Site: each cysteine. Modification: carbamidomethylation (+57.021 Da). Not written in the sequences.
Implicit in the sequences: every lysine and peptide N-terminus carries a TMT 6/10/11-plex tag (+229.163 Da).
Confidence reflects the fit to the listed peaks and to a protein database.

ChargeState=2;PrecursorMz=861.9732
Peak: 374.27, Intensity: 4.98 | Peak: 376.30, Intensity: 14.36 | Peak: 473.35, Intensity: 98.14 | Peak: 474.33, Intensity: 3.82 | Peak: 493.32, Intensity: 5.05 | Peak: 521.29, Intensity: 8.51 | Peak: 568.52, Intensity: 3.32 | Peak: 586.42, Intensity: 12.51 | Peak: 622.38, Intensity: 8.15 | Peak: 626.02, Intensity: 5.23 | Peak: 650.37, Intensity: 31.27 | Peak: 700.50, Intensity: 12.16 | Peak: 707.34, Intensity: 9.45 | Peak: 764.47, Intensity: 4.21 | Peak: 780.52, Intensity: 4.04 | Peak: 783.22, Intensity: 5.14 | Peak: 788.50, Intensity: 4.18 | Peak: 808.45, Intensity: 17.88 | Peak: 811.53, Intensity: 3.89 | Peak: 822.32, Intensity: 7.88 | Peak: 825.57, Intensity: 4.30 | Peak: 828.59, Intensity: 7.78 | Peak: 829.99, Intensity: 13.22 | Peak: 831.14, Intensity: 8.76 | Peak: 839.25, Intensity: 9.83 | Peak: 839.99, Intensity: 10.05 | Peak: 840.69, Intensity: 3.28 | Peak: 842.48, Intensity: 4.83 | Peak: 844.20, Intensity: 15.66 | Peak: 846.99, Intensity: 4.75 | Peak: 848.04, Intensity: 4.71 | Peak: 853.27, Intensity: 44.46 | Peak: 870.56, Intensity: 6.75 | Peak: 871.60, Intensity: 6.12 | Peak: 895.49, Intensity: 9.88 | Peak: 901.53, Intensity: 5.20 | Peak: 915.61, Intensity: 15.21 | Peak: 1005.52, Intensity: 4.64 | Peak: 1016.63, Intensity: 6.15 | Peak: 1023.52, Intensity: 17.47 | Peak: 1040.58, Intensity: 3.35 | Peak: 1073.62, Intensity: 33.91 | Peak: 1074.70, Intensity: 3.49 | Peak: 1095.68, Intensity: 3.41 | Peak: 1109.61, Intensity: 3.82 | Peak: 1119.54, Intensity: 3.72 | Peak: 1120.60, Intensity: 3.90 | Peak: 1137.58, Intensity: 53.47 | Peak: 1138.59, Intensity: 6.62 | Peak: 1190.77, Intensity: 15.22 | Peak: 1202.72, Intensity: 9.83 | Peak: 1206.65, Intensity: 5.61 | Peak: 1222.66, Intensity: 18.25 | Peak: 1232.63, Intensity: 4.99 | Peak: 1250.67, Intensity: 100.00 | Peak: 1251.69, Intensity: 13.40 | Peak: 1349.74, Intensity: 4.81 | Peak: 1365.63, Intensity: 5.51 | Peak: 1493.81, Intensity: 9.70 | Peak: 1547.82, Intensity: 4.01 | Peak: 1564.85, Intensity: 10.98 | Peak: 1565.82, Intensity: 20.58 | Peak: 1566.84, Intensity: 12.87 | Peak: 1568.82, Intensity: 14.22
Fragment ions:
m/z 374.27: b2
m/z 376.30: y1
m/z 473.35: y2
m/z 474.33: y2 isotope
m/z 493.32: a3
m/z 521.29: b3
m/z 568.52: y3-18
m/z 586.42: y3
m/z 622.38: a4
m/z 650.37: b4
m/z 700.50: y4
m/z 707.34: b5
m/z 780.52: a6
m/z 808.45: b6
m/z 811.53: y5-17
m/z 828.59: y5
m/z 853.27: prec-18^2+
m/z 895.49: b7
m/z 915.61: y6
m/z 1005.52: b8-18
m/z 1016.63: y7
m/z 1023.52: b8
m/z 1073.62: y8
m/z 1074.70: y8 isotope
m/z 1109.61: a9
m/z 1119.54: b9-18
m/z 1120.60: b9-17
m/z 1137.58: b9
m/z 1138.59: b9 isotope
m/z 1202.72: y9
m/z 1222.66: a10
m/z 1232.63: b10-18
m/z 1250.67: b10
m/z 1251.69: b10 isotope
m/z 1349.74: y10
Possible peptides:
- GSFEGTSQNLPK, 99%
Modified residues: only the fixed ones
Elemental formula: C70[13C]8H125N17[15N]2O24
Precursor mass error: -2.1 ppm
Share of listed intensity explained: 72%
Cleavages seen: 10 of 11
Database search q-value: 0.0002
Organism: Homo sapiens

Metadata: Derived from Homo sapiens. Sample conditions: fraction: 2. Protein cleavage by trypsin. Acquired on Orbitrap Fusion Lumos with CID. Fragment m/z values are accurate only to about 0.5.